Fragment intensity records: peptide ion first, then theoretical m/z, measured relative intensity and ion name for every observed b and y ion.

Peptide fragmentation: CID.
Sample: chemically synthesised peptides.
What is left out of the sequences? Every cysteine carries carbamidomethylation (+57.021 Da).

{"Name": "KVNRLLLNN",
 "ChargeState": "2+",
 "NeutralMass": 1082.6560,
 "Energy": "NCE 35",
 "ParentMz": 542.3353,
 "m_z": [228.171,247.104,342.214,360.188,362.745,371.732,419.287,428.754,473.272,476.309,478.288,498.315,586.356,611.399,724.483,742.457,837.567,856.500,951.610,955.568],
 "ab": [0.170,0.298,0.085,0.255,0.085,0.106,0.213,0.340,0.149,1.000,0.234,0.681,0.106,0.192,0.766,0.085,0.766,0.511,0.106,0.468],
 "ion": ["b2","y2","b3","y3","b6^2","y6^2","b7^2","y7^2","y4","b8^2","y8^2","b4","y5","b5","b6","y6","b7","y7","b8","y8"]}

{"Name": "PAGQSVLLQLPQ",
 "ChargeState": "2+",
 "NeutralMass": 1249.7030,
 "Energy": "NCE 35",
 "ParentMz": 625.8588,
 "m_z": [244.129,354.177,357.213,441.209,485.272,540.278,598.356,653.362,711.440,766.446,810.508,894.504,897.540,1007.588],
 "ab": [0.750,0.050,0.580,0.010,0.400,0.390,0.490,0.390,0.460,0.410,0.030,0.680,0.020,1.000],
 "ion": ["y2","b4","y3","b5","y4","b6","y5","b7","y6","b8","y7","b9","y8","b10"]}

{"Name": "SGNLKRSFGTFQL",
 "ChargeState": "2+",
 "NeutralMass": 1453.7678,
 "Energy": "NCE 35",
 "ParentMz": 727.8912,
 "m_z": [259.104,260.160,328.696,372.188,407.229,445.746,474.257,478.253,500.283,508.277,524.780,542.301,565.298,598.315,598.843,655.864,656.384,662.344,684.375,712.366,743.416,799.398,890.484,947.506,955.500,1048.553,1083.595,1195.622,1196.679],
 "ab": [0.180,0.080,0.010,0.110,0.070,0.030,0.050,0.050,0.080,0.070,0.070,0.110,0.060,0.300,0.170,0.200,0.400,1.000,0.210,0.210,0.150,0.080,0.410,0.180,0.440,0.200,0.170,0.450,0.320],
 "ion": ["b3","y2","b6^2","b4","y3","b8^2","b9^2","y8^2","b5","y4","b10^2","y9^2","y5","b11^2","y10^2","y11^2","b6","b12^2","y12^2","y6","b7","y7","b8","b9","y8","b10","y9","b11","y10"]}

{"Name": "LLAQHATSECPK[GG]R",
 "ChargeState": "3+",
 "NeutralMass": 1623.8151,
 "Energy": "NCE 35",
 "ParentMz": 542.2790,
 "m_z": [175.119,227.175,257.658,337.674,368.211,445.711,476.248,496.235,514.310,531.753,556.264,600.283,634.367,664.312,674.340,699.831,725.859,735.415,756.373,803.383,822.447,890.415,951.489,1111.520],
 "ab": [0.010,0.070,0.050,0.070,0.010,0.030,0.070,0.020,0.290,0.020,0.040,0.040,0.020,0.030,0.090,1.000,0.030,0.040,0.100,0.010,0.020,0.020,0.030,0.010],
 "ion": ["y1","b2","y3^2","y4^2","b7^2","y6^2","b9^2","y7^2","y3","y8^2","b10^2","y9^2","b6","y10^2","y4","y11^2","b12^2","b7","y12^2","y5","b8","y6","b9","b10"]}

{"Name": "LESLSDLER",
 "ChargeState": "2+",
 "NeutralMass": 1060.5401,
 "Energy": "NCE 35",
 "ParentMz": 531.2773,
 "m_z": [175.119,243.134,304.162,330.166,410.214,417.246,443.250,474.735,619.305,645.309,732.389,758.393,819.421,887.436,948.463],
 "ab": [0.050,0.330,0.060,0.080,0.020,0.090,0.050,0.060,0.320,0.020,0.120,0.020,1.000,0.030,0.040],
 "ion": ["y1","b2","y2","b3","y7^2","y3","b4","y8^2","y5","b6","y6","b7","y7","b8","y8"]}

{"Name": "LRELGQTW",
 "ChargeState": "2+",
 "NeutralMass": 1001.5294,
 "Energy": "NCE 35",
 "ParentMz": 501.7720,
 "m_z": [205.097,270.192,306.145,399.235,434.203,445.230,491.225,512.319,569.341,604.309,697.399,733.352,798.447,889.453],
 "ab": [0.460,0.020,0.210,0.090,0.020,0.080,0.050,0.090,0.030,0.020,0.260,0.020,1.000,0.020],
 "ion": ["y1","b2","y2","b3","y3","y7^2","y4","b4","b5","y5","b6","y6","b7","y7"]}

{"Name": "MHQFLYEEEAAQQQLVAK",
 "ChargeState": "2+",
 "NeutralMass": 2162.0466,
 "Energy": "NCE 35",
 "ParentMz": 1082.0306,
 "m_z": [317.218,397.165,430.302,478.780,543.301,544.234,558.361,604.258,607.822,639.777,657.318,672.344,675.295,686.420,739.324,803.354,810.417,814.478,820.381,867.383,885.515,923.925,949.424,956.552,973.459,1008.978,1016.510,1085.595,1207.509,1214.638,1278.546,1343.680,1349.583,1477.642,1506.743,1605.700,1619.828,1733.759,1766.896,1846.843,1894.954,1945.911],
 "ab": [0.060,0.220,0.180,0.020,0.050,0.260,0.150,0.120,0.060,0.040,0.600,0.040,0.050,0.360,0.060,0.140,0.070,0.400,0.640,0.110,1.000,0.150,0.490,0.800,0.550,0.350,0.300,0.020,0.570,0.580,0.760,0.780,0.640,0.430,0.980,0.200,0.330,0.140,0.390,0.270,0.190,0.230],
 "ion": ["y3","b3","y4","y9^2","y10^2","b4","y5","b9^2","y11^2","b10^2","b5","y12^2","b11^2","y6","b12^2","b13^2","y14^2","y7","b6","b14^2","y8","b15^2","b7","y9","b16^2","b17^2","y17^2","y10","b9","y11","b10","y12","b11","b12","y13","b13","y14","b14","y15","b15","y16","b16"]}

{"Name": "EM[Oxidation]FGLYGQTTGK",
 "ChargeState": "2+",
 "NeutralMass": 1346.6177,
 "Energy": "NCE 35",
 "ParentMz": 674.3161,
 "m_z": [204.134,277.085,305.182,406.230,424.154,462.743,481.175,534.288,536.277,591.310,594.259,609.795,754.373,757.323,867.457,924.479,942.403,1043.450,1071.547,1144.498],
 "ab": [0.020,0.030,0.040,0.200,0.020,0.520,0.010,0.050,0.180,0.810,0.070,0.020,1.000,0.070,0.110,0.230,0.020,0.010,0.210,0.020],
 "ion": ["y2","b2","y3","y4","b3","y9^2","b4","y5","y10^2","y6","b5","y11^2","y7","b6","y8","y9","b8","b9","y10","b10"]}

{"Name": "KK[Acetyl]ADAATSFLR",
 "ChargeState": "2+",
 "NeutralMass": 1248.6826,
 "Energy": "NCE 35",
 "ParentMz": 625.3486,
 "m_z": [288.203,299.208,370.245,435.271,485.272,522.303,538.293,556.309,561.301,694.388,728.394,765.425,815.426,880.452,951.489,962.494,1075.578,1121.595],
 "ab": [0.020,0.130,0.050,0.040,0.190,0.090,0.020,0.050,0.210,0.220,0.030,0.500,0.020,0.440,1.000,0.030,0.060,0.640],
 "ion": ["y2","b2","b3","y3","b4","y4","b10^2","b5","y10^2","y6","b7","y7","b8","y8","y9","b9","b10","y10"]}

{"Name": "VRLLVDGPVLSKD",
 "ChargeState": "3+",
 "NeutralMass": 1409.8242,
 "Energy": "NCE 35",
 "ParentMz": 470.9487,
 "m_z": [185.134,231.632,241.676,262.140,291.210,329.692,348.724,349.172,358.203,369.261,377.235,415.716,425.761,462.256,465.251,482.345,531.837,561.324,575.353,578.335,581.413,639.401,656.385,658.377,696.440,753.462,830.425],
 "ab": [0.043,0.043,0.021,0.064,0.064,0.319,0.064,0.362,0.213,0.064,0.106,0.596,0.213,1.000,0.170,0.106,0.298,0.128,0.149,0.043,0.085,0.915,0.021,0.085,0.064,0.128,0.043],
 "ion": ["b3^2","y4^2","b4^2","y2","b5^2","y6^2","b6^2","y3","y7^2","b3","b7^2","y8^2","b8^2","y4","y9^2","b4","b10^2","y5","b11^2","y11^2","b5","b12^2","y12^2","y6","b6","b7","y8"]}

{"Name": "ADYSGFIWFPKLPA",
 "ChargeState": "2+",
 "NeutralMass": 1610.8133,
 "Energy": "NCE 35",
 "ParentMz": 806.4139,
 "m_z": [300.192,428.287,429.747,437.167,486.289,494.188,525.340,559.823,588.334,631.850,641.257,656.822,672.408,713.364,754.341,761.890,770.895,858.487,940.420,971.571,1087.488,1118.640,1175.661,1184.541,1262.693,1312.636,1425.757],
 "ab": [0.050,0.030,0.010,0.020,0.560,0.020,0.650,0.030,0.010,0.040,0.170,0.060,0.660,0.230,0.320,0.310,0.030,0.370,0.320,0.120,0.720,0.030,0.060,0.020,0.030,0.060,1.000],
 "ion": ["y3","y4","y7^2","b4","y8^2","b5","y5","y9^2","y10^2","y11^2","b6","b11^2","y6","b12^2","b7","b13^2","y13^2","y7","b8","y8","b9","y9","y10","b10","y11","b11","y12"]}

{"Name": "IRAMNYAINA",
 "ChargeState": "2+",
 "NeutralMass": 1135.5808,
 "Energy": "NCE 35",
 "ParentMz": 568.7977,
 "m_z": [204.098,270.192,317.182,341.230,375.192,388.219,410.710,467.252,472.270,512.256,524.274,551.282,586.313,665.325,749.376,796.366,820.413,867.403,933.497,1023.504],
 "ab": [0.210,0.030,0.090,0.030,0.060,0.050,0.100,0.280,0.060,0.100,0.810,0.730,0.050,0.060,0.140,0.040,0.410,0.040,1.000,0.010],
 "ion": ["y2","b2","y3","b3","b6^2","y4","b7^2","b8^2","b4","y9^2","b9^2","y5","b5","y6","b6","y7","b7","y8","b8","y9"]}

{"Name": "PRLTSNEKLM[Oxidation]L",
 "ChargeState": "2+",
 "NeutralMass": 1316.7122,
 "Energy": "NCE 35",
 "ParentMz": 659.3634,
 "m_z": [254.161,279.137,367.245,392.221,463.756,468.293,520.316,555.325,593.816,610.837,669.368,798.410,926.505,1039.589,1064.566],
 "ab": [0.065,0.194,0.032,0.129,0.161,0.065,1.000,0.032,0.968,0.032,0.065,0.323,0.516,0.419,0.065],
 "ion": ["b2","y2","b3","y3","b8^2","b4","y4","b5","b10^2","y10^2","b6","b7","b8","b9","y9"]}

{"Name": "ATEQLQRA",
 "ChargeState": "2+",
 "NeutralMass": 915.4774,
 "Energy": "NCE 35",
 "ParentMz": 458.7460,
 "m_z": [173.092,246.156,302.135,372.704,374.215,414.222,423.227,430.193,487.299,543.277,615.357,671.336,744.400],
 "ab": [0.090,0.430,0.040,0.350,0.560,1.000,0.260,0.140,0.330,0.250,0.300,0.200,0.210],
 "ion": ["b2","y2","b3","y6^2","y3","b7^2","y7^2","b4","y4","b5","y5","b6","y6"]}